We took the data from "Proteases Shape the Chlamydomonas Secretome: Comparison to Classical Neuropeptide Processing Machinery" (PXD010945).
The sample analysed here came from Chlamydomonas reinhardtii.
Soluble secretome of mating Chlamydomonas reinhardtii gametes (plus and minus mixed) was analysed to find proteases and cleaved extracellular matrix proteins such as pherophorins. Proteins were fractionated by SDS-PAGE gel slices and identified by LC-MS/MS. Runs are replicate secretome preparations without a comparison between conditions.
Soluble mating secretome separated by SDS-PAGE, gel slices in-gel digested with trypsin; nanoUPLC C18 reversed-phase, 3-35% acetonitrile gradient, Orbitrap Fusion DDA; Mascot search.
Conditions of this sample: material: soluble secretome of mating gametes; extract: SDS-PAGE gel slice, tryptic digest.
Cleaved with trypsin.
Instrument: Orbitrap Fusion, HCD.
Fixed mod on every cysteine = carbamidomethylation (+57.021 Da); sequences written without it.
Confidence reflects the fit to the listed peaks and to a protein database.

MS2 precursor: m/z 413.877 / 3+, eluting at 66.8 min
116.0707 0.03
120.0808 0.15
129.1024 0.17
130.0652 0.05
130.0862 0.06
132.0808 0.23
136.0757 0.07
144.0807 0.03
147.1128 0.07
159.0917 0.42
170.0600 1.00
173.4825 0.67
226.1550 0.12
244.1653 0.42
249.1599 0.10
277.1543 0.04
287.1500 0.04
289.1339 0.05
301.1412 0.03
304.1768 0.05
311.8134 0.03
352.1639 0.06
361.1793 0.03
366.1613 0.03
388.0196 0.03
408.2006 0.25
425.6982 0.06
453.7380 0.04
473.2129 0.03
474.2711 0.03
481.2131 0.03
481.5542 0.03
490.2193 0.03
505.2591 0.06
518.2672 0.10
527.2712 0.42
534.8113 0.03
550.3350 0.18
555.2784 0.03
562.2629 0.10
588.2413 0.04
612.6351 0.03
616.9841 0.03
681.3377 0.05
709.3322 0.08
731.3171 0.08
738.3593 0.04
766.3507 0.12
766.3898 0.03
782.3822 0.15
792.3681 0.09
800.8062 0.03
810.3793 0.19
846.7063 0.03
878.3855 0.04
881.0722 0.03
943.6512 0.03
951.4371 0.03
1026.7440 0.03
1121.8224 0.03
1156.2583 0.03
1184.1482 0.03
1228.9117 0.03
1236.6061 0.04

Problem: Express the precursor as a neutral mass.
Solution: Using (m/z − 1.00728) × 3, the mass is 1238.609 Da.

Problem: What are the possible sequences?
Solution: WFREEFTPK
Match confidence: 0.99

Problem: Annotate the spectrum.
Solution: {"imm(F)": 120.0808, "y1-H2O": 129.1024, "y1-NH3": 130.0862, "y1": 147.1128, "imm(W)": 159.0917, "y2-H2O": 226.1550, "y2": 244.1653, "b5-NH3++": 366.1613, "precursor-NH3+++": 408.2006, "y7++": 453.7380, "y4-H2O": 474.2711, "b7-NH3++": 490.2193, "y8-H2O++": 518.2672, "y8++": 527.2712, "internal-FREE": 562.2629, "b5-NH3": 731.3171, "b6-NH3": 878.3855}

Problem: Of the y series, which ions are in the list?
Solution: y1, y2, y7 and y8.

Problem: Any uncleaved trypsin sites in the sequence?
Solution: Number missed: 1, directly after R3.

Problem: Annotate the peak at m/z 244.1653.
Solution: It is y2 at m/z 244.1653: the last 2 residues (PK), charge 1+.